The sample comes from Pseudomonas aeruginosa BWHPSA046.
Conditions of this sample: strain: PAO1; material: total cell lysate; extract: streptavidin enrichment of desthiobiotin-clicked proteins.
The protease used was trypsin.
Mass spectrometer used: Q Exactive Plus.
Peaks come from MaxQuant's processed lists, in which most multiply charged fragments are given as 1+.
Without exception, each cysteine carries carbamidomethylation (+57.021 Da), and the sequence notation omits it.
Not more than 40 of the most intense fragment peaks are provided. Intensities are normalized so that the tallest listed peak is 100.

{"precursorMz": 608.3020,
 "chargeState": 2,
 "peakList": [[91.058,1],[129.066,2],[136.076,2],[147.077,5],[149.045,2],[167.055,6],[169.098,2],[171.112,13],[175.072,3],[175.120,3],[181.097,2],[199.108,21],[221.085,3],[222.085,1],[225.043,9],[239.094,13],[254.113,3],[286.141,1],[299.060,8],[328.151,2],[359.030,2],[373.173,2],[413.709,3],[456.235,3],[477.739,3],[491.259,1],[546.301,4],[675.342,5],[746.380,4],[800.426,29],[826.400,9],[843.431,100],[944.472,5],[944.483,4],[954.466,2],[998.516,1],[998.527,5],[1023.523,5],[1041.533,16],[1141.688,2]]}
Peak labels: y1+ at 175.120, y4+ at 546.301, y5+ at 675.342, y6+ at 746.380, y7+ at 843.431, y8+ at 944.483, y9+ at 1041.533, b2+ at 175.072, b4+ at 373.173, y7-NH3+ at 826.400, y7-NH3++ at 413.709, y9-H2O+ at 1023.523, b3-H2O+ at 254.113, a2+ at 147.077, internal-PA at 169.098, internal-PT-CO at 171.112, internal-PT-H2O at 181.097, internal-PT at 199.108, internal-SPT at 286.141
Sequence: SSPTPAEAK[+43.0058]ER
Estimated confidence: strong, 90%
Runners-up: nothing close
Formula: C49H82N16O20; Calculated mass: 1214.5891 Da; Intensity explained: 67%; Source protein: DNA gyrase subunit A (gyrA, P48372); Protein positions: 400-410; Species: Pseudomonas aeruginosa; Observed mass: 1214.589 Da; Order not shown by the fragments: A8-E10